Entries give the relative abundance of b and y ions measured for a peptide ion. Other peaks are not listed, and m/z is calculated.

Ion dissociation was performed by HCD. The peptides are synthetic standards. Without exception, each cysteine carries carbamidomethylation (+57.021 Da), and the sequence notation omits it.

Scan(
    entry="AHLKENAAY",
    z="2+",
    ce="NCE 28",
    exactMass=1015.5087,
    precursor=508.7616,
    msms=[(182.081,5576,"y(1)"),(209.103,7490,"b(2)"),(253.118,2388,"y(2)"),(322.187,2438,"b(3)"),(382.706,2717,"b(7)++"),(418.225,10000,"b(8)++"),(473.243,2688,"y(8)++"),(764.405,2439,"b(7)"),(808.420,5820,"y(7)"),(835.442,3782,"b(8)")]
)

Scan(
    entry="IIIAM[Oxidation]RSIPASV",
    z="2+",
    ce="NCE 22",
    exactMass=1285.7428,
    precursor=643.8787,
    msms=[(118.086,87,"y(1)"),(205.118,1187,"y(2)"),(227.175,1947,"b(2)"),(276.155,79,"y(3)"),(340.259,455,"b(3)"),(373.208,10000,"y(4)"),(401.236,75,"b(7)++"),(411.297,129,"b(4)"),(457.778,303,"b(8)++"),(474.253,26,"y(9)++"),(486.292,177,"y(5)"),(506.305,271,"b(9)++"),(530.795,626,"y(10)++"),(541.823,443,"b(10)++"),(558.332,45,"b(5)"),(573.324,28,"y(6)"),(585.339,418,"b(11)++"),(587.337,65,"y(11)++"),(714.433,60,"b(6)"),(729.425,74,"y(7)"),(801.465,157,"b(7)"),(876.461,155,"y(8)"),(914.549,4426,"b(8)"),(947.498,463,"y(9)"),(1060.582,845,"y(10)"),(1082.639,335,"b(10)"),(1169.671,44,"b(11)"),(1173.666,28,"y(11)")]
)

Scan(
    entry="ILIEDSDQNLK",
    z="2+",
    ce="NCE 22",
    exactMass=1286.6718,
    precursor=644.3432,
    msms=[(147.113,478,"y(1)"),(227.175,10000,"b(2)"),(260.197,226,"y(2)"),(340.259,1986,"b(3)"),(374.240,351,"y(3)"),(469.302,1057,"b(4)"),(474.717,124,"y(8)++"),(502.298,390,"y(4)"),(531.259,5757,"y(9)++"),(584.329,445,"b(5)"),(587.801,1282,"y(10)++"),(617.325,474,"y(5)"),(671.361,126,"b(6)"),(704.357,1234,"y(6)"),(786.388,164,"b(7)"),(819.384,3469,"y(7)"),(914.447,112,"b(8)"),(948.427,6025,"y(8)"),(1028.490,147,"b(9)"),(1061.511,8325,"y(9)"),(1141.573,249,"b(10)"),(1174.595,684,"y(10)")]
)

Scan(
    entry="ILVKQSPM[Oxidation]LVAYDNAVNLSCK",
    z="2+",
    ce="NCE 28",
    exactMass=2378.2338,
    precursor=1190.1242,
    msms=[(227.175,7764,"b(2)"),(307.143,4250,"y(2)"),(326.244,3674,"b(3)"),(394.175,8408,"y(3)"),(454.339,1904,"b(4)"),(507.260,3564,"y(4)"),(582.397,7939,"b(5)"),(621.302,10000,"y(5)"),(669.429,9912,"b(6)"),(720.371,2118,"y(6)"),(791.408,1154,"y(7)"),(905.451,5068,"y(8)"),(1020.478,1952,"y(9)"),(1125.670,2561,"b(10)"),(1183.541,2039,"y(10)"),(1196.707,1072,"b(11)"),(1254.578,7148,"y(11)"),(1353.647,2010,"y(12)"),(1359.771,1226,"b(12)"),(1474.797,1501,"b(13)"),(1710.819,3813,"y(15)"),(1797.851,1965,"y(16)")]
)